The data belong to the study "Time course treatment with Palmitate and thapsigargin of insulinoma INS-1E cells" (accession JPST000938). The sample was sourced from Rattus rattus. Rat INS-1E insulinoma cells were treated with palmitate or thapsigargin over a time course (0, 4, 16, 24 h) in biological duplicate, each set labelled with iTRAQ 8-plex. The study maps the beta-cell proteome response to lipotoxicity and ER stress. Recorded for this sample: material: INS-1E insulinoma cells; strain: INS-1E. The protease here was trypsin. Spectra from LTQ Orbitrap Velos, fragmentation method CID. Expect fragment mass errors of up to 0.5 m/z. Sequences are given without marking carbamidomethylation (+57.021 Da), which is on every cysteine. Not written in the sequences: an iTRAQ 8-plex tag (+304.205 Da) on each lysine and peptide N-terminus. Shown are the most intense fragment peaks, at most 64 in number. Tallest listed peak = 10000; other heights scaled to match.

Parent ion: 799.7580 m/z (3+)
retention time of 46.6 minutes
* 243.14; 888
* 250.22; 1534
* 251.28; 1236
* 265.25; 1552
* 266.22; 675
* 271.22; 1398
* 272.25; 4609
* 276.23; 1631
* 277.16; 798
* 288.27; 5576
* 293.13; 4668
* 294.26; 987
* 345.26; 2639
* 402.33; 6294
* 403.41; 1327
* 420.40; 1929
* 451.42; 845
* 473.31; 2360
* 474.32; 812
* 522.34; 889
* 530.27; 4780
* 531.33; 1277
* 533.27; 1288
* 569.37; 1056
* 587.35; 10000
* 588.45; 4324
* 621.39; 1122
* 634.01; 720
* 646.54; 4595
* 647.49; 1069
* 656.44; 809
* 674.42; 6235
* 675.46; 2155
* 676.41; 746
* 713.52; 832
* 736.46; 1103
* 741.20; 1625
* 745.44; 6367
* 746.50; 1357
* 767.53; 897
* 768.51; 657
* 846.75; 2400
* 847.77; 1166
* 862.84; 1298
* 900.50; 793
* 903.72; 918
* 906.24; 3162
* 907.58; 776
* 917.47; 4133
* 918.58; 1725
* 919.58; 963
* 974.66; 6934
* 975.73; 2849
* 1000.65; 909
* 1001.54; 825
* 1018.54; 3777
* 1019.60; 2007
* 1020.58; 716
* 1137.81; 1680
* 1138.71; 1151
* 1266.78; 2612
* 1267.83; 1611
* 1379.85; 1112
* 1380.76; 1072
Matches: {"DLLVTGAYEITDQSGGAGGLR": "99%"}
Modifications: only the fixed ones
Molecular formula: C96[13C]7H169N28[15N]O36
Precursor mass error: +1.3 ppm
Matched intensity: 77%
Bonds covered: 17 of 20
From protein: Transmembrane emp24 domain-containing protein 10 (Tmed10, Q63584)
Measured neutral mass: 2396.252 Da
Peak identities: 288.27 is y2; 345.26 is y3; 402.33 is y4; 473.31 is y5; 530.27 is y6; 587.35 is y7; 674.42 is y8; 917.47 is y10; 1018.54 is y11; 420.40 is b1; 533.27 is b2; 646.54 is b3; 745.44 is b4; 903.72 is b6; 974.66 is b7; 1137.81 is b8; 1266.78 is b9; 634.01 is b9(2+); 1379.85 is b10; 741.20 is b11(2+); 862.84 is b13(2+); 906.24 is b14(2+); 271.22 is y2-NH3; 656.44 is y8-H2O; 900.50 is y10-NH3; 767.53 is y16-H2O(2+); 569.37 is y7-H2O or b8(2+); 403.41 is y4 iso1; 474.32 is y5 iso1; 531.33 is y6 iso1; 588.45 is y7 iso1; 647.49 is b3 iso1; 675.46 is y8 iso1; 746.50 is b4 iso1; 918.58 is y10 iso1; 975.73 is b7 iso1; 1019.60 is y11 iso1; 1138.71 is b8 iso1; 1267.83 is b9 iso1; 1380.76 is b10 iso1